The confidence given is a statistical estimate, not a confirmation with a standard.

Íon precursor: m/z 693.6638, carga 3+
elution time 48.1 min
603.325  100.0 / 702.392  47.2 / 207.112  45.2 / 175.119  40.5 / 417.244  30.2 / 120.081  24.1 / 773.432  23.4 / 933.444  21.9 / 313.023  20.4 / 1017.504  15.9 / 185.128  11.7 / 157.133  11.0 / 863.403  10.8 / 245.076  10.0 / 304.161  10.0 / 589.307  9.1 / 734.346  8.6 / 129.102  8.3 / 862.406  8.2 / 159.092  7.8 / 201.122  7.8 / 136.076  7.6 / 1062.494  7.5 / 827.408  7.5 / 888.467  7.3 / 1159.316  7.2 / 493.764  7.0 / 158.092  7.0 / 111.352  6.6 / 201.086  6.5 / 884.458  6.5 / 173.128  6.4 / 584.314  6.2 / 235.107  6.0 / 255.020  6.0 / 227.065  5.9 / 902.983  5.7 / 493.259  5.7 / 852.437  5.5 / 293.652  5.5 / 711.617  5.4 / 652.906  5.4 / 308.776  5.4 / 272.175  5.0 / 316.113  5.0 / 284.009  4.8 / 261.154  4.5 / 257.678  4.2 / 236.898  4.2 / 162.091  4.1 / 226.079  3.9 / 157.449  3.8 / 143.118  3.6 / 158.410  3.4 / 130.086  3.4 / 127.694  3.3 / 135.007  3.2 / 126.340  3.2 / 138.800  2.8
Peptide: SFDQRDLAQ(+0.98)DEAVWLER (98%)
From protein: DNA-3-methyladenine glycosylase (MPG, P29372)
Residues: 230-246
Organism: Homo sapiens
Fragment ions:
603.325  100.0 = y4 / 702.392  47.2 = y5 / 207.112  45.2 = a2 / 175.119  40.5 = y1 / 417.244  30.2 = y3 / 120.081  24.1 = immonium F / 773.432  23.4 = y6 / 933.444  21.9 = b8 / 313.023  20.4 = n/a / 1017.504  15.9 = y8 / 185.128  11.7 = internal-LA / 157.133  11.0 = internal-LA-CO / 863.403  10.8 = n/a / 245.076  10.0 = internal-Q(+0.98)D / 304.161  10.0 = y2 / 589.307  9.1 = n/a / 734.346  8.6 = n/a / 129.102  8.3 = n/a / 862.406  8.2 = b7 / 159.092  7.8 = immonium W / 201.122  7.8 = n/a / 136.076  7.6 = n/a / 1062.494  7.5 = b9 / 827.408  7.5 = n/a / 888.467  7.3 = n/a / 1159.316  7.2 = n/a / 493.764  7.0 = n/a / 158.092  7.0 = y1-NH3 / 111.352  6.6 = n/a / 201.086  6.5 = internal-AQ(+0.98) / 884.458  6.5 = y7-H2O / 173.128  6.4 = n/a / 584.314  6.2 = n/a / 235.107  6.0 = b2 / 255.020  6.0 = n/a / 227.065  5.9 = n/a / 902.983  5.7 = n/a / 493.259  5.7 = n/a / 852.437  5.5 = n/a / 293.652  5.5 = y4-NH3++ / 711.617  5.4 = n/a / 652.906  5.4 = n/a / 308.776  5.4 = n/a / 272.175  5.0 = n/a / 316.113  5.0 = internal-AQ(+0.98)D / 284.009  4.8 = n/a / 261.154  4.5 = n/a / 257.678  4.2 = n/a / 236.898  4.2 = n/a / 162.091  4.1 = n/a / 226.079  3.9 = n/a / 157.449  3.8 = n/a / 143.118  3.6 = n/a / 158.410  3.4 = n/a / 130.086  3.4 = n/a / 127.694  3.3 = n/a / 135.007  3.2 = n/a / 126.340  3.2 = n/a / 138.800  2.8 = n/a

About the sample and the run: The biological material was derived from Homo sapiens. The enzyme used for digestion was trypsin. Note that fragmentation was by HCD.